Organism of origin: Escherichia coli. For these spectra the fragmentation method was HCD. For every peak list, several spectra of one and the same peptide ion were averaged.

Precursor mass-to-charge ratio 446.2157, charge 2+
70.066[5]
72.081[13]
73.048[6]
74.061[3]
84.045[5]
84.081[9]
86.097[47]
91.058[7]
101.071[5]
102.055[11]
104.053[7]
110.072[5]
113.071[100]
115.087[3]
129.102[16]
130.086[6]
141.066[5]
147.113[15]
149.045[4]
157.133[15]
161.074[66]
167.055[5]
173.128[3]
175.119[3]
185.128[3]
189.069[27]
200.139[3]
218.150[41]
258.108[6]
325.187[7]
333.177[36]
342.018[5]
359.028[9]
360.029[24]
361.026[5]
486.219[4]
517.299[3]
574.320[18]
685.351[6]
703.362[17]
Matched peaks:
  147.113 y1 +K
  218.150 y2 +A
  333.177 y3 +N[+0.9840]
  517.299 y5 +AI
  574.320 y6 +G
  703.362 y7 +E
  189.069 b2 +GM
  129.102 y1-18
  130.086 y1-17
  200.139 y2-18
  685.351 y7-18
  161.074 a2
  157.133 internal-AI-28
  185.128 internal-AI
  258.108 internal-EGA
  84.045 immonium E-18
  84.081 immonium K-17
  86.097 immonium L/I
  102.055 immonium E
  104.053 immonium M
Peptide call: GMEGAIN[+0.9840]AK - very strong, 99%
Mods: deamidation on N7
Formula: C36H62N10O14S
Theoretical neutral mass: 890.4168 Da
Protein: Isocitrate dehydrogenase [NADP] (icd, P08200)
Protein positions: 379-387
Species: Escherichia coli
Stretches of unproven order: G1-M2, A5-I6